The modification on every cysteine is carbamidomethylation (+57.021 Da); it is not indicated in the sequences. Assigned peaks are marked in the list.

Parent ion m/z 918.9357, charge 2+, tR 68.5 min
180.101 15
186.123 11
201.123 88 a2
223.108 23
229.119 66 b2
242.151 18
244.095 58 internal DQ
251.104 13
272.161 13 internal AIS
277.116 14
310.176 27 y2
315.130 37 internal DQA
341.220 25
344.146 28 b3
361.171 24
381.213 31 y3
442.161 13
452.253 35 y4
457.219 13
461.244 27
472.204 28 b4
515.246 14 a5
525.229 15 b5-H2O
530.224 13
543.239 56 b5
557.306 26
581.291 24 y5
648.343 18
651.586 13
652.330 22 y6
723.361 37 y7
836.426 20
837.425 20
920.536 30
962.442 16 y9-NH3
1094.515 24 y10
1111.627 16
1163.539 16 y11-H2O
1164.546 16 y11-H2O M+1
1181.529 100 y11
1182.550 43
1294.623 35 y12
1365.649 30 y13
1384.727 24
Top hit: DLDQAISDQQAAEAAYK [very strong, 99%]
Precursor error: +1.7 ppm; Cleavages seen: 12 of 16; Precursor neutral mass: 1835.857 Da; Residues whose order the peaks leave open: D1-L2, D8-Q10, Y16-K17

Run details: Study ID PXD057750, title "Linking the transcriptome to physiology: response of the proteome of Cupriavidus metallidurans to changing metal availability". The biological source of the sample is Cupriavidus metallidurans CH34. Recorded for this sample: medium: Tris-buffered mineral salt medium with sodium gluconate. The digesting enzyme was trypsin. Instrument: Orbitrap Exploris 480 (fragmentation by HCD).